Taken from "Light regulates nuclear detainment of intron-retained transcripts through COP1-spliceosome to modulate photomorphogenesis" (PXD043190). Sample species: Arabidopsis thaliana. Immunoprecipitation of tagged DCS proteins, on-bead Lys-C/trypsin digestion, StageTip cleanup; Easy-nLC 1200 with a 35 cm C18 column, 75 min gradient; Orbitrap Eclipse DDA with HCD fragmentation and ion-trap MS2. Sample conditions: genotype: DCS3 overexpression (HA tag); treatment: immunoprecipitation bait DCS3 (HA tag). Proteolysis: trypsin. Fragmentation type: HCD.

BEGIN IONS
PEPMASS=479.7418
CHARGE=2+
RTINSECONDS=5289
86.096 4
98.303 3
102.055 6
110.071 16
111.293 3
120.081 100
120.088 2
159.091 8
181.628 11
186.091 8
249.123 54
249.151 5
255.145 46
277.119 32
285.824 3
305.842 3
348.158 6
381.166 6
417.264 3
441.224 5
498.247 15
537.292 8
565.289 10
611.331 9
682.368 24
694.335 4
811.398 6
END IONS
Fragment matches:
y2 +HV: 255.145
y3 +W: 441.224
y4 +G: 498.247
y5 +L: 611.331
y6 +A: 682.368
b2 +FE: 277.119
b3 +A: 348.158
a2: 249.123
internal-GWH: 381.166
immonium L/I: 86.096
immonium E: 102.055
immonium H: 110.071
immonium F: 120.081
immonium W: 159.091
Best match: FEALGWHV, almost certain
PTMs: none
Elemental formula: C47H63N11O11
Intensity explained: 83%
Termini: one end was not made by the enzyme